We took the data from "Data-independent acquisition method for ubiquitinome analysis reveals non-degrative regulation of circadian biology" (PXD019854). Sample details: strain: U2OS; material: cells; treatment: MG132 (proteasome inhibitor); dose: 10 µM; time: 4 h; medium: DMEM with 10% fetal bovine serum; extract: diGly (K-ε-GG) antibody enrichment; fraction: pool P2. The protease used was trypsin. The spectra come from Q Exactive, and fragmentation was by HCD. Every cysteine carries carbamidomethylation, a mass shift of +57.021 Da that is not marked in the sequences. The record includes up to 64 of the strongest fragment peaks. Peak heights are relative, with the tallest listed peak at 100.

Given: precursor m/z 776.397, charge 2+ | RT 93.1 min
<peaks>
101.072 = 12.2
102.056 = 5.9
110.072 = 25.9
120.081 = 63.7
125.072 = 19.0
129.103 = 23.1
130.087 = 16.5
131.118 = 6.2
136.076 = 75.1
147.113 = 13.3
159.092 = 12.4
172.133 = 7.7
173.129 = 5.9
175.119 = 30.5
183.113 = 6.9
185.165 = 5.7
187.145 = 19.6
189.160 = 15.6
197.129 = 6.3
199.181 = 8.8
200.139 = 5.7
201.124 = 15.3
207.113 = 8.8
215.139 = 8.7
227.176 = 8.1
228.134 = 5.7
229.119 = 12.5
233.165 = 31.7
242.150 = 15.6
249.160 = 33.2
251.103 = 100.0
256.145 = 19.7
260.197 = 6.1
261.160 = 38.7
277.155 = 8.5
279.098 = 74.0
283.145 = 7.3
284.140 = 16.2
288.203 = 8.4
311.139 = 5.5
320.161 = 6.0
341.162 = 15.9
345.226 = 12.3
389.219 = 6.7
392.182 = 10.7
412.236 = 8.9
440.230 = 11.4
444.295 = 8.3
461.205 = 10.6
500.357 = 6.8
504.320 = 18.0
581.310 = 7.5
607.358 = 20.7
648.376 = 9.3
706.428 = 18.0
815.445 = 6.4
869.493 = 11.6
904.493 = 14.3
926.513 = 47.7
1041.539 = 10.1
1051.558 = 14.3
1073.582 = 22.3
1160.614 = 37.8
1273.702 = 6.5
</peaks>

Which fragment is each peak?
120.081 immonium F; 136.076 immonium Y; 173.129 int. LS-CO; 175.119 y1; 183.113 int. LS-H2O; 201.124 int. LS; 249.160 int. YL-CO; 251.103 a2; 277.155 int. YL; 279.098 b2; 288.203 y2; 320.161 int. GYV; 345.226 y3; 392.182 b3; 444.295 y4; 461.205 b4-H2O; 607.358 y5; 706.428 y6; 869.493 y7; 926.513 y8; 1073.582 y9; 1160.614 y10; 1273.702 y11

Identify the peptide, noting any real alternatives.
- DYLSFGYVYVGLR | very high